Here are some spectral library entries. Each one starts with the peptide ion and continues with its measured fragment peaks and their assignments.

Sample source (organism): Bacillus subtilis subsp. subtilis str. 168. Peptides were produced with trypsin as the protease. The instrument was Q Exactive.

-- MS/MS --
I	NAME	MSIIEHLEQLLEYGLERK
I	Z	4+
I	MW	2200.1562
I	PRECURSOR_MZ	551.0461
[101.071:69] = Imm-Q
[102.056:129] = Imm-E
[104.053:999] = Imm-M
[106.049:33]
[110.071:176] = Imm-H
[119.049:39]
[129.102:61] = y1-H2O
[136.076:843] = Imm-Y
[146.064:442]
[155.118:35]
[173.129:569] = internal SI-CO
[191.085:443] = a2
[199.180:182] = internal II-CO
[201.068:52] = b2-H2O
[201.124:202] = internal SI
[215.139:92] = internal IE-CO
[219.080:234] = b2
[227.175:60] = internal II
[239.095:37]
[243.135:146] = internal IE
[251.149:49] = internal HL
[258.109:44] = internal EQ
[267.108:74] = internal EH
[303.213:135] = y2
[314.152:95] = b3-H2O
[314.208:42] = internal SII
[362.184:31] = internal IEH-H2O
[371.193:60] = internal LEQ
[380.194:124] = internal IEH
[432.254:108] = y3
[438.734:68] = y7-H2O(2+)
[447.735:30] = y7(2+)
[474.270:141]
[493.276:59] = internal IIEH
[504.281:34] = y8(2+)
[508.250:50] = internal HLEQ
[509.242:51]
[545.341:96] = y4
[580.309:37]
[602.362:769] = y5
[622.322:58]
[637.315:104]
[639.341:32]
[748.363:47]
[750.380:244]
[765.427:866] = y6
[767.409:35]
[814.438:55] = y13(2+)
[822.435:61]
[863.462:284]
[876.457:134] = y7-H2O
[878.965:36] = y14(2+)
[879.455:77]
[894.469:736] = y7
[935.498:53] = y15(2+)
[950.491:287]
[960.493:33]
[976.556:52]
[977.545:40]
[1007.549:279] = y8
[1009.534:39]
[1063.574:186]
[1064.564:42]
[1081.520:105] = b9
How sure: very high

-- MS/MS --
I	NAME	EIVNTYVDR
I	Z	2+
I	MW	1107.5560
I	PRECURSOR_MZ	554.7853
[110.072:122]
[117.391:79]
[127.087:84]
[129.066:123]
[129.103:149]
[136.076:169] = Imm-Y
[175.120:486] = y1
[197.129:202]
[211.755:456]
[214.119:139] = internal VN
[215.139:999] = a2
[241.768:68]
[243.134:257] = b2
[244.093:84]
[345.296:81]
[389.213:139] = y3
[552.278:251] = y4
[567.846:87]
[653.320:155] = y5
[767.365:459] = y6
[866.436:308] = y7
[935.200:115]
How sure: very high